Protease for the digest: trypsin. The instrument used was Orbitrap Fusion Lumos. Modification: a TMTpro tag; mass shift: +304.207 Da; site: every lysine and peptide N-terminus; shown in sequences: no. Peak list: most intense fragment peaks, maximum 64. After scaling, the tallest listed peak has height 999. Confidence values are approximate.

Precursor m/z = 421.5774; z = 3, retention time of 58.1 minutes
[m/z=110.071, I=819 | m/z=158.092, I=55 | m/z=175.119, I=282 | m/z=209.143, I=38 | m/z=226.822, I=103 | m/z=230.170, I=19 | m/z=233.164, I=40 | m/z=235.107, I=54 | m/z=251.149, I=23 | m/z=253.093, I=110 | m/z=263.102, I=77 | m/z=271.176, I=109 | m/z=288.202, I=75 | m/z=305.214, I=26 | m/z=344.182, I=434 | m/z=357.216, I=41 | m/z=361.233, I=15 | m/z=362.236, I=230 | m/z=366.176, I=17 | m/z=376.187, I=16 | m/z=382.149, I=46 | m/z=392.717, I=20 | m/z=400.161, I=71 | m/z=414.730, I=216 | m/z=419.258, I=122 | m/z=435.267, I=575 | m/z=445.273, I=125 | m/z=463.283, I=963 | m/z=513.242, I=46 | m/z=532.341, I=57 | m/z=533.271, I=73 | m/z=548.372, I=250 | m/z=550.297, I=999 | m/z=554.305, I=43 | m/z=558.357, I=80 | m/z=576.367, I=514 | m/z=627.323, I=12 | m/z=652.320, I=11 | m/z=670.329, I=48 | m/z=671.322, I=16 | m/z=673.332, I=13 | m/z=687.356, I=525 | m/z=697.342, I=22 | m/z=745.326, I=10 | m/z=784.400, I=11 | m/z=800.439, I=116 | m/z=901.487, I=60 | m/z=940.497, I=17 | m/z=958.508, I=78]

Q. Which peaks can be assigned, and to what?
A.
- 550.30: y4
- 463.28: b2
- 110.07: imm. H
- 435.27: y3
- 687.36: y5
- 576.37: b3
- 344.18: y5^2
- 175.12: y1
- 548.37: a3
- 362.24: b1
- 414.73: b5^2
- 445.27: b2-H2O
- 800.44: y6
- 253.09: HD internal
- 271.18: y2-NH3
- 558.36: b3-H2O
- 263.10: DF internal
- 288.20: y2
- 533.27: y4-NH3
- 400.16: HDF internal
- 901.49: y7
- 158.09: y1-NH3
- 235.11: DF-CO internal
- 670.33: y5-NH3
- 513.24: LHDF internal
- 357.22: b4^2
- 305.21: cleaved tag
- 251.15: LH internal
- 366.18: LHD internal
- 376.19: DFL internal

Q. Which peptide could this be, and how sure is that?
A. GTLHDFLR
How sure: high
Alternative assignments: none close

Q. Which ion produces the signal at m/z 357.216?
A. The peak at m/z 357.216 is the ion b4^2, which here means the first 4 residues (GTLH), charge 2+.

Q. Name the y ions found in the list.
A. y1, y2, y3, y4, y5, y6 and y7.